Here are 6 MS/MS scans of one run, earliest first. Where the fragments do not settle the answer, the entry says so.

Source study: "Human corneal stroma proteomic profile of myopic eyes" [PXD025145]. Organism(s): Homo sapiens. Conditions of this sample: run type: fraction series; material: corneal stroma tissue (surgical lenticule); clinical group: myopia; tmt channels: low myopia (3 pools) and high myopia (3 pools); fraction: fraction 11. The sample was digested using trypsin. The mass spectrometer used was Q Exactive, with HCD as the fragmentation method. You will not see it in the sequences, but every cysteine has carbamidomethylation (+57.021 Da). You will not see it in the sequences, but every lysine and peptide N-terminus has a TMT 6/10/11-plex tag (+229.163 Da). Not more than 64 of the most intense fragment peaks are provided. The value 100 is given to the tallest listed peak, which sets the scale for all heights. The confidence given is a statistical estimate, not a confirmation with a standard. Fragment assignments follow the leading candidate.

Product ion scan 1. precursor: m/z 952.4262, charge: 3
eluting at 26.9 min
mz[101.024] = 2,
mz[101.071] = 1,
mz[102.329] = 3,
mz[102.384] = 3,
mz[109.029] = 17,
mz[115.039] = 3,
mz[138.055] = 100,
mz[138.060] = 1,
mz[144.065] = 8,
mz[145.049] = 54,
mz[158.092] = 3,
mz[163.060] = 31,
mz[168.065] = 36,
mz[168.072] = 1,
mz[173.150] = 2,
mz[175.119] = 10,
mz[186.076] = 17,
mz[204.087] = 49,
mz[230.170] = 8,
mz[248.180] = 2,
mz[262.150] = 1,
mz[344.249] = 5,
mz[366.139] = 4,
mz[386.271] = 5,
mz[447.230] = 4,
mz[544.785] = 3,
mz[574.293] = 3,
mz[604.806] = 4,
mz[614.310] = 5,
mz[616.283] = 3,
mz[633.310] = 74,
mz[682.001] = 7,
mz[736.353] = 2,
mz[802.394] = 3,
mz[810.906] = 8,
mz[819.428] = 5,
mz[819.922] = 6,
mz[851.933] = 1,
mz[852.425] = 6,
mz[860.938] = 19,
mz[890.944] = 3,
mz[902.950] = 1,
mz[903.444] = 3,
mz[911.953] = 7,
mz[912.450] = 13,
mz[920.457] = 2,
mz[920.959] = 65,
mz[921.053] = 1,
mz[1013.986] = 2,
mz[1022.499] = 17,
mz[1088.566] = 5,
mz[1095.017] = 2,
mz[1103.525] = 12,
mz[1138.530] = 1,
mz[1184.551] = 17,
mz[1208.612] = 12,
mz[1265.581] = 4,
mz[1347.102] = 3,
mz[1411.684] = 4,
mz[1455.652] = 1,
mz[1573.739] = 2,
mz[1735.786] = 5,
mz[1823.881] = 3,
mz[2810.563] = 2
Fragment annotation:
175.119: y1
262.150: y2
447.230: y4
633.310: y5
1138.530: y10
386.271: b1
158.092: y1-17
616.283: y5-17
138.055: oxonium HexNAc fragment
144.065: oxonium HexNAc fragment
168.065: oxonium HexNAc-2H2O
186.076: oxonium HexNAc-H2O
204.087: oxonium HexNAc
366.139: oxonium HexHexNAc
614.310: Y1^3+
682.001: Y2^3+
819.428: Y0^2+
920.959: Y1^2+
1022.499: Y2^2+
1103.525: Y3^2+
1184.551: Y4^2+
1265.581: Y5^2+
101.071: imm(Q)
230.170: intact tag
Proposed peptides:
#1 RN[Glycan:HexNAc2Hex5]FTAADWGQSR selected as M+1	fairly high
Calculated monoisotopic mass: 2853.2502 Da
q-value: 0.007
Neutral mass: 2854.257 Da (M+1 peak)
Order not shown by the fragments: F3-D7, G9-Q10

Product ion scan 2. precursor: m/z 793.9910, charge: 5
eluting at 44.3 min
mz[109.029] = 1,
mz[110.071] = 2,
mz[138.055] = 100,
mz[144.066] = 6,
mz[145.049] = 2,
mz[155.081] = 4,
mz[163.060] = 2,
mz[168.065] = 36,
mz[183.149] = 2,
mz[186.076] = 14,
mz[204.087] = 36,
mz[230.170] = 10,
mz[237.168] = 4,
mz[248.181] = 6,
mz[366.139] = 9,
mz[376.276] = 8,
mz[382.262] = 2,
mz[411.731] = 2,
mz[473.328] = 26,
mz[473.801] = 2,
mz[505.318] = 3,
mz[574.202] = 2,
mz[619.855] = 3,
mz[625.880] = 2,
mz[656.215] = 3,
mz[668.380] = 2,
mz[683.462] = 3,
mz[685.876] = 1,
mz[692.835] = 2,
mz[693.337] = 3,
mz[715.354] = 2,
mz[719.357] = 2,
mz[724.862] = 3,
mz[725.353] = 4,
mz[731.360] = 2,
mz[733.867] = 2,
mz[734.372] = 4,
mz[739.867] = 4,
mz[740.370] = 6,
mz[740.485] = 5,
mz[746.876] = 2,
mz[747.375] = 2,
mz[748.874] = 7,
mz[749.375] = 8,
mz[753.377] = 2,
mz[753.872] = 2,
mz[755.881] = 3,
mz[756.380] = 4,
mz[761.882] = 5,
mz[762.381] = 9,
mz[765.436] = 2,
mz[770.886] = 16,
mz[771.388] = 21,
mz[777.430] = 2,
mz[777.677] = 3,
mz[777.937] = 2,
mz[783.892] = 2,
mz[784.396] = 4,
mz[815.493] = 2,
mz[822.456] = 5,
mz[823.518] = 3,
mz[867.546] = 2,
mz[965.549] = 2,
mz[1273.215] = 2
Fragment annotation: -
Proposed peptides: not identified
Neutral mass: 3964.919 Da

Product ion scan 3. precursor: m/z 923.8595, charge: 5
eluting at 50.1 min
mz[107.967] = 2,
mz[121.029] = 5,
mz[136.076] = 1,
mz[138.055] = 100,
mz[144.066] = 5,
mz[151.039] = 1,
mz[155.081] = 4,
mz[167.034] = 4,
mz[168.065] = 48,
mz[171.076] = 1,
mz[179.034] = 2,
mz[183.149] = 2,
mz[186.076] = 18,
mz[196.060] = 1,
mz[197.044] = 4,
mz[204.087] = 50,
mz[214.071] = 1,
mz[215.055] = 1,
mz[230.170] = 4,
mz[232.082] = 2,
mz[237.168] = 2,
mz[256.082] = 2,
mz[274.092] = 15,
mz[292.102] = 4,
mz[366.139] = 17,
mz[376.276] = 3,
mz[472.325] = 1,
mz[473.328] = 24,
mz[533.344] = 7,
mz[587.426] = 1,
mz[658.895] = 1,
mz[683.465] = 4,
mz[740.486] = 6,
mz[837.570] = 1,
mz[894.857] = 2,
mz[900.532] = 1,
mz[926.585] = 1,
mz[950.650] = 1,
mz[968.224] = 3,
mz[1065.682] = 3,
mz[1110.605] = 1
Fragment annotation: -
Proposed peptides: no peptide assigned
Neutral mass: 4614.261 Da

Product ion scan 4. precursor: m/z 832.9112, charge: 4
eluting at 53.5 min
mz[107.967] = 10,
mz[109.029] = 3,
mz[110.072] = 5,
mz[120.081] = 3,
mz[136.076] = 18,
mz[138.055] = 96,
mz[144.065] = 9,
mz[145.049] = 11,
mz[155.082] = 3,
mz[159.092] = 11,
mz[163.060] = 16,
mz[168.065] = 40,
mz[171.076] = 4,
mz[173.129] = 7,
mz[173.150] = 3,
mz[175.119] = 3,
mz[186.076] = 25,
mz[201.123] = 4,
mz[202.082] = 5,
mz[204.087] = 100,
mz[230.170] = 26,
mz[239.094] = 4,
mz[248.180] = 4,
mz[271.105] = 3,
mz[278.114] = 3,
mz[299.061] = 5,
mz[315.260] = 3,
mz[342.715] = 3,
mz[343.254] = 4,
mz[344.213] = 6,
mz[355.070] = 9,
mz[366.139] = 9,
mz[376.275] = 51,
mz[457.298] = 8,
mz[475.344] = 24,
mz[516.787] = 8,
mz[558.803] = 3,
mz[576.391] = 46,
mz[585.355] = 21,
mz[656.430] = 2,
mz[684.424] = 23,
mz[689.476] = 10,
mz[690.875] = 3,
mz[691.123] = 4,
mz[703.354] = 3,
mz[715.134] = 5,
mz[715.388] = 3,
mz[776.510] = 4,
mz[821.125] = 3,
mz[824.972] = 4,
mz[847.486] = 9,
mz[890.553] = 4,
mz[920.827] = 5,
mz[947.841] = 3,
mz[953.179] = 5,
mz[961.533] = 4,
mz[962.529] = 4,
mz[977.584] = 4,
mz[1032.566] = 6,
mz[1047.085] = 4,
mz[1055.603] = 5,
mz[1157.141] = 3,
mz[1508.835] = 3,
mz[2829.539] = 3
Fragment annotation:
376.275: y1
475.344: y2
576.391: y3
689.476: y4
776.510: y5
890.553: y6
977.584: y7
344.213: b1
457.298: b2
585.355: b3
684.424: b4
847.486: b5
961.533: b6
1032.566: b7
656.430: a4
138.055: oxonium HexNAc fragment
144.065: oxonium HexNAc fragment
168.065: oxonium HexNAc-2H2O
186.076: oxonium HexNAc-H2O
204.087: oxonium HexNAc
366.139: oxonium HexHexNAc
1055.603: Y0^2+
1157.141: Y1^2+
173.129: int(SL-28)
201.123: int(SL)
202.082: int(SN)
278.114: int(YN)
136.076: imm(Y)
230.170: intact tag
962.529: b6 isotope
Proposed peptides:
#1 NLQVYN[Glycan:HexNAc2Hex5]ATSNSLTVK selected as M+2	fairly high
Calculated monoisotopic mass: 3325.6064 Da
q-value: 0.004
Neutral mass: 3327.616 Da (M+2 peak)
Order not shown by the fragments: none

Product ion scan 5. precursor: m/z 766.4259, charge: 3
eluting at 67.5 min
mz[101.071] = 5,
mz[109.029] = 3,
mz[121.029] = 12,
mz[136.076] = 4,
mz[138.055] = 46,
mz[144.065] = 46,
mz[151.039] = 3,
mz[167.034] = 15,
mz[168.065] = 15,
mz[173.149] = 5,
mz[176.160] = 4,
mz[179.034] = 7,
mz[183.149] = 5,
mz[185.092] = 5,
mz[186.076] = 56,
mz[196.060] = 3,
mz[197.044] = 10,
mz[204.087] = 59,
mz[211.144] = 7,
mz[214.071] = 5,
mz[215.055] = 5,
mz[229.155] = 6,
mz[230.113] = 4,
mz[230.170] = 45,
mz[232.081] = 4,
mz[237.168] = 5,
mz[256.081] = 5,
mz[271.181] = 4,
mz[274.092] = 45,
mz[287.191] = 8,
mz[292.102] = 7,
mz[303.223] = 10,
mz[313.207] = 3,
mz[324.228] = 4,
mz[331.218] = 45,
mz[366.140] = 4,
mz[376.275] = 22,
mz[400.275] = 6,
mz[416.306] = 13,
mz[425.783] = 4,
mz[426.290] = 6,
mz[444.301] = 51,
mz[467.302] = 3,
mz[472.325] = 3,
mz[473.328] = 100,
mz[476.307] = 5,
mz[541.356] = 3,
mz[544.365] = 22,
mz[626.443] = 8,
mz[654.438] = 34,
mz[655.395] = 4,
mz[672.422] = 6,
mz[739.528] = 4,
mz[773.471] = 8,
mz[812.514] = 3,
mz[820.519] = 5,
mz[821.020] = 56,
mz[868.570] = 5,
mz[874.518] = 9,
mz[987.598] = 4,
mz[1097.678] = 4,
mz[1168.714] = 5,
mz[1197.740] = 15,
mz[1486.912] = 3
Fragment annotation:
376.275: y1
473.328: y2
237.168: y2^2+
544.365: y3
672.422: y4
773.471: y5
874.518: y6
987.598: y7
1197.740: y9
331.218: b1
444.301: b2
541.356: b3
654.438: b4
868.570: b6
1097.678: b8
1168.714: b9
655.395: y4-17
426.290: b2-18
303.223: a1
416.306: a2
626.443: a4
138.055: oxonium HexNAc fragment
144.065: oxonium HexNAc fragment
168.065: oxonium HexNAc-2H2O
186.076: oxonium HexNAc-H2O
204.087: oxonium HexNAc
274.092: oxonium NeuAc-H2O
292.102: oxonium NeuAc
366.140: oxonium HexHexNAc
821.020: Y0^2+
183.149: int(LP-28)
211.144: int(LP)
230.113: int(TQ)
324.228: int(LPI)
101.071: imm(Q)
230.170: intact tag
Proposed peptides:
#1 TLPILTTQAPK and O-linked sugar of composition HexNAc1Hex1NeuAc1 (+656.228 Da), position not fixed by the fragments	fairly high
Neutral mass: 2296.256 Da

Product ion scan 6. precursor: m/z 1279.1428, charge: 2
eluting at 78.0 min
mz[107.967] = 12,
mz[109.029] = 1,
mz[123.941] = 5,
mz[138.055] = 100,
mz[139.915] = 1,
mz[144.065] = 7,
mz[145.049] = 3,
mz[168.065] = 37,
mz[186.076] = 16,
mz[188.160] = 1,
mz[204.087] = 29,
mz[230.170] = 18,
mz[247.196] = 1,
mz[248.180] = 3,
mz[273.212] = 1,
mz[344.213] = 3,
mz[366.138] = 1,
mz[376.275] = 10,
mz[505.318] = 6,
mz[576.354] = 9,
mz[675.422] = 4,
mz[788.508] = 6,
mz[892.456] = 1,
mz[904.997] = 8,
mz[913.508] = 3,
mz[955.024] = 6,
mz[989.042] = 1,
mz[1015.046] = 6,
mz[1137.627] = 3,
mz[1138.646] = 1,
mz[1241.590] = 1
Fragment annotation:
376.275: y1
505.318: y2
576.354: y3
675.422: y4
788.508: y5
1137.627: y8
344.213: b1
138.055: oxonium HexNAc fragment
144.065: oxonium HexNAc fragment
168.065: oxonium HexNAc-2H2O
186.076: oxonium HexNAc-H2O
204.087: oxonium HexNAc
366.138: oxonium HexHexNAc
913.508: Y0^2+
1015.046: Y1^2+
230.170: intact tag
Proposed peptides:
#1 N[Glycan:HexNAc2Hex2]MTLFSDLVAEK selected as M+1	fairly high
Calculated monoisotopic mass: 2555.2705 Da
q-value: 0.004
Neutral mass: 2556.271 Da (M+1 peak)
Order not shown by the fragments: M2-L4, F5-D7